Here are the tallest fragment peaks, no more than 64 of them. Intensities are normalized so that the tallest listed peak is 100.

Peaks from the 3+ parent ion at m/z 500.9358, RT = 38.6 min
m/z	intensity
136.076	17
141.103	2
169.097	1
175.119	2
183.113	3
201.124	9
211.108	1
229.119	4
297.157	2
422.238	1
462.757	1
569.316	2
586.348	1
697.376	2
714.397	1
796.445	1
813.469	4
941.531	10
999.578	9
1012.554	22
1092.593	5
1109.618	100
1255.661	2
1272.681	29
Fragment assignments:
mz,ion
175.119,y1
586.348,y5
714.397,y6
813.469,y7
941.531,y8
1012.554,y9
1109.618,y10
1272.681,y11
229.119,b2
569.316,y5-NH3
697.376,y6-NH3
796.445,y7-NH3
462.757,y8-NH3++
1092.593,y10-NH3
1255.661,y11-NH3
211.108,b2-H2O
201.124,a2
141.103,internal-PA-CO
169.097,internal-PA
297.157,internal-PAQ
136.076,Imm-Y
ID: EVYPAQVQGPRTR - high, 99%
PTMs: none | Chemical formula: C65H105N21O20 | Theoretical neutral mass: 1499.7845 Da | Mass error: +0.7 ppm | Backbone bonds with an ion: 8 of 12 | Protein match: Centrosomal protein of 95 kDa (CEP95, Q96GE4) | Species: Homo sapiens | Order taken from the database: E1-V2, G9-T12

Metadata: The sample is from Homo sapiens. Sample conditions: extract: MHC class I immunoprecipitated peptides. Enzyme: none (no digestion step). Spectra were acquired on orbitrap.